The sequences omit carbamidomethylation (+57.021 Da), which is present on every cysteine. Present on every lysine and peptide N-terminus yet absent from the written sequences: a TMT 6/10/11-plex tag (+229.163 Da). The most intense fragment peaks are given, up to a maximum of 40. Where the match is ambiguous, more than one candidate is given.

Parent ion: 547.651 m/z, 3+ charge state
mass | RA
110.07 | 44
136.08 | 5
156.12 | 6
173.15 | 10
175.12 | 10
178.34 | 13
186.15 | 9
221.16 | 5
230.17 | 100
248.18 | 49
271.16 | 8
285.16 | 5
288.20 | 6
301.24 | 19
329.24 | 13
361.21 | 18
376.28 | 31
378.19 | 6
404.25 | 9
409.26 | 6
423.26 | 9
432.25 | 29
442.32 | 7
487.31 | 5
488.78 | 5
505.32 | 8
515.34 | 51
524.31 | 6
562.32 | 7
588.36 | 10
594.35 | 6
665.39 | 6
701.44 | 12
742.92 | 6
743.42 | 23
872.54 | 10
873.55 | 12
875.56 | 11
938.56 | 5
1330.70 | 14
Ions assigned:
y1 +K	376.28
y3 +SM	594.35
y4 +A	665.39
b3²⁺ +EKE	423.26
b4²⁺ +M	488.78
whole tag	230.17
Call: EKEMASMK (prob. 0.90)
Mods: only the fixed ones
Chemical formula: C62[13C]12H128N13[15N]3O20S2
Calculated mass: 1639.9246 Da
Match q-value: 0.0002
Species: Homo sapiens

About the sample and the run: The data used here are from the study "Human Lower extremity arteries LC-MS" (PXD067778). The biological source of the sample is Homo sapiens. Sample details: material: lower extremity artery. The protease used was trypsin. Instrument: TripleTOF 5600; fragmentation: HCD.